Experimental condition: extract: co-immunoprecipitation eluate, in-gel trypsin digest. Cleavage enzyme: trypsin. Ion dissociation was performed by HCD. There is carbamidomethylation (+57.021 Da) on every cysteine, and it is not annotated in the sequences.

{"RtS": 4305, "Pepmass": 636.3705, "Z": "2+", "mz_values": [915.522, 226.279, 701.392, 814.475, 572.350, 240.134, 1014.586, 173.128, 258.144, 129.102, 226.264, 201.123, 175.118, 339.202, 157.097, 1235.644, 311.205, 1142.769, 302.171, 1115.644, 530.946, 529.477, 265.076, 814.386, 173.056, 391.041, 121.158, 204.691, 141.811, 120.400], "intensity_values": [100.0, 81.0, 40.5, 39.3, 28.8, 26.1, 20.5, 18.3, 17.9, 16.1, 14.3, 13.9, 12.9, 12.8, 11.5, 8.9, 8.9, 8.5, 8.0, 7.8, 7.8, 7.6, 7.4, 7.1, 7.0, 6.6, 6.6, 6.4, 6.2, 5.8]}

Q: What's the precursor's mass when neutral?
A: Computed: 1270.726 Da. Method: (m/z − 1.00728) × 2.

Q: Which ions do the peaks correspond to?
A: 915.522 y8; 701.392 y6; 814.475 y7; 572.350 y5; 240.134 b3-H2O; 1014.586 y9; 173.128 internal VT-CO; 258.144 b3; 129.102 a2; 201.123 internal VT; 175.118 y1; 339.202 b4-H2O; 157.097 b2; 302.171 internal TVT; 1115.644 y10

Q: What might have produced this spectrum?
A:
1) GVTVTLEGQLVR 99%